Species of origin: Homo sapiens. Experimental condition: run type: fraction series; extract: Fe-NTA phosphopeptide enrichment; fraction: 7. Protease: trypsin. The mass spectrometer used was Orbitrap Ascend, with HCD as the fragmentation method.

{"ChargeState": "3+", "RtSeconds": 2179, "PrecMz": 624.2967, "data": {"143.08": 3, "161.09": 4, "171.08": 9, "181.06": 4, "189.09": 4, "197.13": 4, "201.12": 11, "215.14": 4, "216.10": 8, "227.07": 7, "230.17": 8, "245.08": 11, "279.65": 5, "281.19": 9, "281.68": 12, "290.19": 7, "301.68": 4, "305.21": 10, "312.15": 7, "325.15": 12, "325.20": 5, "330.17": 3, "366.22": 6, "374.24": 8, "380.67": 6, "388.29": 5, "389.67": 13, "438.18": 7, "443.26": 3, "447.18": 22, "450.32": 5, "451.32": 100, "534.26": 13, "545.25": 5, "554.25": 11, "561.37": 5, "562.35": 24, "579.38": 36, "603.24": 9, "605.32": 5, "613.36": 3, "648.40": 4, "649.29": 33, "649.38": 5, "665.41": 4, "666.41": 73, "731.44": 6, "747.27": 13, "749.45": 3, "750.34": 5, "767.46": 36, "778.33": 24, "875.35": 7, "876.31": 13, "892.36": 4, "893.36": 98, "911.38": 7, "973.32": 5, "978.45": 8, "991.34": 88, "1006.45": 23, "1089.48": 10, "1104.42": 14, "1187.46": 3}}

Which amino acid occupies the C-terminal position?
Lysine, written K.

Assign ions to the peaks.
451.32 y_1+ +K[TMTpro], 579.38 y_2+ +Q, 290.19 y_2++, 666.41 y_3+ +S, 767.46 y_4+ +T, 747.27 b_3+ +[TMTpro]-S[Phospho]C[Carbamidomethyl]D, 876.31 b_4+ +E, 991.34 b_5+ +D, 1104.42 b_6+ +L, 561.37 y_2-H2O+, 562.35 y_2-NH3+, 281.68 y_2-NH3++, 648.40 y_3-H2O+, 649.38 y_3-NH3+, 325.20 y_3-NH3++, 749.45 y_4-H2O+, 534.26 b_2-H3PO4+, 649.29 b_3-H3PO4+, 778.33 b_4-H3PO4+, 893.36 b_5-H3PO4+, 973.32 b_5-H2O+, 1006.45 b_6-H3PO4+, 1187.46 b_7-H2O+, 161.09 int TS-CO, 171.08 int TS-H2O, 189.09 int TS, 197.13 int LT-H2O, 215.14 int LT, 216.10 int SQ, 227.07 int DE-H2O, 245.08 int DE, 312.15 int DLT-H2O, 330.17 int DLT, 305.21 cleaved tag

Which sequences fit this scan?
- [TMTpro]-S[Phospho]C[Carbamidomethyl]DEDLTSQK[TMTpro] [firm, 99%]